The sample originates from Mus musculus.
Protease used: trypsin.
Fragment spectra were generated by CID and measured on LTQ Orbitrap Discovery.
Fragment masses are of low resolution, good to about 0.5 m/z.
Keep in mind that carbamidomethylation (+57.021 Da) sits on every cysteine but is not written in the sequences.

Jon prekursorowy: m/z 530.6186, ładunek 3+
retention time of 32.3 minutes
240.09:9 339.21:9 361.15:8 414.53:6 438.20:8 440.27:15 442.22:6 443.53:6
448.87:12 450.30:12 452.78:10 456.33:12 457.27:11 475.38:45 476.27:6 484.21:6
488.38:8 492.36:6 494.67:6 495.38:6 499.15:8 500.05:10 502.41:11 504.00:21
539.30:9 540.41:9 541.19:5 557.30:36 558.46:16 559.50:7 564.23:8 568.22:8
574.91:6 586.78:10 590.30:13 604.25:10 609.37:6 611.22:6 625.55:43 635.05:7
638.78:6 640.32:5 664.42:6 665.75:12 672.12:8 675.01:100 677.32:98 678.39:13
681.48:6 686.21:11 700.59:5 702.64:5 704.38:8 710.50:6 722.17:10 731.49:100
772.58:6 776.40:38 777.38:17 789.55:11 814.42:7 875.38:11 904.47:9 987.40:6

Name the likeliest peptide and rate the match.
KLVTDEKVSDNWR
Probability: 0.99

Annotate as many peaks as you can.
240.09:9 [n/a] 339.21:9 [y5²⁺ or y8-H2O³⁺] 361.15:8 [y2] 414.53:6 [n/a] 438.20:8 [n/a] 440.27:15 [n/a] 442.22:6 [b4] 443.53:6 [n/a]
448.87:12 [n/a] 450.30:12 [y11³⁺] 452.78:10 [y7²⁺] 456.33:12 [n/a] 457.27:11 [n/a] 475.38:45 [y3] 476.27:6 [y3 iso1] 484.21:6 [n/a]
488.38:8 [n/a] 492.36:6 [n/a] 494.67:6 [n/a] 495.38:6 [n/a] 499.15:8 [n/a] 500.05:10 [n/a] 502.41:11 [n/a] 504.00:21 [n/a]
539.30:9 [b5-H2O] 540.41:9 [n/a] 541.19:5 [n/a] 557.30:36 [b5] 558.46:16 [n/a] 559.50:7 [n/a] 564.23:8 [n/a] 568.22:8 [n/a]
574.91:6 [y9²⁺] 586.78:10 [n/a] 590.30:13 [y4] 604.25:10 [n/a] 609.37:6 [n/a] 611.22:6 [n/a] 625.55:43 [y10²⁺] 635.05:7 [n/a]
638.78:6 [n/a] 640.32:5 [n/a] 664.42:6 [n/a] 665.75:12 [n/a] 672.12:8 [n/a] 675.01:100 [y11²⁺] 677.32:98 [y5] 678.39:13 [y5 iso1]
681.48:6 [n/a] 686.21:11 [n/a] 700.59:5 [n/a] 702.64:5 [n/a] 704.38:8 [n/a] 710.50:6 [n/a] 722.17:10 [n/a] 731.49:100 [y12²⁺]
772.58:6 [n/a] 776.40:38 [y6] 777.38:17 [y6 iso1] 789.55:11 [n/a] 814.42:7 [b7] 875.38:11 [n/a] 904.47:9 [y7] 987.40:6 [n/a]

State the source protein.
Low molecular weight phosphotyrosine protein phosphatase (Acp1, Q9D358), residues 29 to 41.

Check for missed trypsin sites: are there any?
2, namely after K1 and K7.

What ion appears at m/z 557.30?
m/z 557.30 is identified as b5, representing the first 5 residues (KLVTD), charge 1+.

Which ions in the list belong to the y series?
y2, y3, y4, y5, y6, y7, y9, y10, y11 and y12.